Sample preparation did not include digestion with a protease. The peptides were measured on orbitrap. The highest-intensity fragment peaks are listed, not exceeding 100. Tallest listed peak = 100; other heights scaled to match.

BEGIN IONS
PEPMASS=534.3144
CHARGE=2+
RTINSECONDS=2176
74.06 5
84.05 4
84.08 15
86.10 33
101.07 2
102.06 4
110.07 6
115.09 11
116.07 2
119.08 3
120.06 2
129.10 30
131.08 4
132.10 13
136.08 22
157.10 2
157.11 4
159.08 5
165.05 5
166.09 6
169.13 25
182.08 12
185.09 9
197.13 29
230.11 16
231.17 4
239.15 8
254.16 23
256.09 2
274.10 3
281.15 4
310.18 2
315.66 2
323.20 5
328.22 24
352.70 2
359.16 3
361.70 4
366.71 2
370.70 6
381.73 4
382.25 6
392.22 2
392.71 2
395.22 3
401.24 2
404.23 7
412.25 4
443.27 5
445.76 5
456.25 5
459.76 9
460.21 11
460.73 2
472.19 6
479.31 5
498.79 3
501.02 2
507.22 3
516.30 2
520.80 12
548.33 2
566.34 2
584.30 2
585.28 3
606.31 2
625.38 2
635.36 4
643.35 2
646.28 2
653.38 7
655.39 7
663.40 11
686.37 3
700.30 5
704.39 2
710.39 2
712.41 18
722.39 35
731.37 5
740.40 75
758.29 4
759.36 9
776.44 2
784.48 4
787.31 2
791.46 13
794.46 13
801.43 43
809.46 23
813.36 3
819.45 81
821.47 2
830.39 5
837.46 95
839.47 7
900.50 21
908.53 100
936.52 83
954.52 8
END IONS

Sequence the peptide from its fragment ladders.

The precursor ion at m/z 534.3144 carries charge 2+, so its neutral mass is 1066.614 Da.

y ions, from the C-terminus, starting at water plus a proton (19.018):
y1 132.10: +113.08 = L/I
y2 231.17: +99.07 = V
y3 328.22: +97.05 = P
y ion 686.37: +358.15 = a gap, left open
Going from the last y ion to the whole peptide (MH+): 381.25 = a gap, left open

The b ladder begins at 1.007 (a proton) and is read from the N-terminus:
b2 254.16: +253.15 = a mass that would fit P + R
b3 382.25: +128.09 = K
b4 479.31: +97.06 = P
b5 566.34: +87.03 = S
b6 653.38: +87.04 = S
b7 740.40: +87.02 = S
b8 837.46: +97.06 = P
b9 936.52: +99.06 = V
From the final b ion to the full peptide (MH+, water subtracted): 113.09 = L/I

Together the steps give <gap 253.15>KPSSSPVL, with each open stretch written as its mass. Leu and Ile weigh the same, so both are written L.

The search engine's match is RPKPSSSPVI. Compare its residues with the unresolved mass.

RP weighs 253.154, for the gap of 253.15.
Calculated mass 1066.613 Da; observed 1066.614 Da.

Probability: 0.99
Ion assignments: 84.08 imm K-NH3, 86.10 imm L/I, 132.10 y1, 157.10 internal PS-CO, 169.13 internal PV-CO, 185.09 internal PS, 197.13 internal PV, 231.17 y2, 254.16 b2, 328.22 y3, 359.16 internal PSSS, 361.70 b7-H2O++, 370.70 b7++, 382.25 b3, 459.76 b9-H2O++, 479.31 b4, 548.33 b5-H2O, 566.34 b5, 625.38 a6, 635.36 b6-H2O, 653.38 b6, 686.37 y7, 712.41 a7, 722.39 b7-H2O, 740.40 b7, 809.46 a8, 819.45 b8-H2O, 837.46 b8, 908.53 a9, 936.52 b9